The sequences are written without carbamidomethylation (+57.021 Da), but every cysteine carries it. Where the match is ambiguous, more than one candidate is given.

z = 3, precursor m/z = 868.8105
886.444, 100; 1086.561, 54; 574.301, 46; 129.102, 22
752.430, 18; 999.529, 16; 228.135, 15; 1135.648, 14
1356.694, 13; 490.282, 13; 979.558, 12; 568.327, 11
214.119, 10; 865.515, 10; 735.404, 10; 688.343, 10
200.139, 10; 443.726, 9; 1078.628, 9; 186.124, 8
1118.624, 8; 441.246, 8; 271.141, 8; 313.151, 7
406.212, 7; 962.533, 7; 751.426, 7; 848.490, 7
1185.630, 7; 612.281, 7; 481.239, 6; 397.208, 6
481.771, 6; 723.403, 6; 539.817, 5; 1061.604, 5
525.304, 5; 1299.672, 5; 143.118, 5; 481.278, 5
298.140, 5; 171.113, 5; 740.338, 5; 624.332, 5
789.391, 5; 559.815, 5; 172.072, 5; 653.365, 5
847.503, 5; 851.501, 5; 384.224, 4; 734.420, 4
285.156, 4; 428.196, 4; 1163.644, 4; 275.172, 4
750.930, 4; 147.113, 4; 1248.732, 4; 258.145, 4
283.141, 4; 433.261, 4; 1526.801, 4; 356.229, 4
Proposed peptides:
* QVKPEAVINVGIGNVSLPTNPAMQK | 0.99
Calculated mass: 2603.4105 Da
Bonds covered: 20 of 24
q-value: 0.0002
Neutral mass: 2603.410 Da
Fragment matches:
- 147.113: y1
- 275.172: y2
- 406.212: y3
- 574.301: y5
- 688.343: y6
- 789.391: y7
- 886.444: y8
- 443.726: y8(2+)
- 999.529: y9
- 1086.561: y10
- 1185.630: y11
- 1299.672: y12
- 1356.694: y13
- 1526.801: y15
- 228.135: b2
- 356.229: b3
- 653.365: b6
- 752.430: b7
- 865.515: b8
- 433.261: b8(2+)
- 979.558: b9
- 490.282: b9(2+)
- 1078.628: b10
- 539.817: b10(2+)
- 1135.648: b11
- 568.327: b11(2+)
- 1248.732: b12
- 129.102: y1-H2O
- 258.145: y2-NH3
- 734.420: b7-H2O
- 847.503: b8-H2O
- 848.490: b8-NH3
- 962.533: b9-NH3
- 481.278: b9-H2O(2+)
- 481.771: b9-NH3(2+)
- 1061.604: b10-NH3
- 1118.624: b11-NH3
- 559.815: b11-NH3(2+)
- 750.930: b15-H2O(2+)
- 751.426: b15-NH3(2+)
- 200.139: a2
- 143.118: int(AV-CO)
- 171.113: int(AV)
- 172.072: int(GN)
- 186.124: int(NV-CO)
- 214.119: int(NV)
- 271.141: int(NVG)
- 283.141: int(NPA)
- 285.156: int(IGN)
- 298.140: int(PEA)
- 313.151: int(PTN)
- 384.224: int(INVG)
- 397.208: int(PEAV)
- 428.196: int(PAMQ)
- 481.239: int(PTNPA)
- 612.281: int(PTNPAM)
- 624.332: int(PEAVIN)

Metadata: Digestion of the proteins employed trypsin. Precursors were fragmented using HCD; instrument: Orbitrap Exploris 480.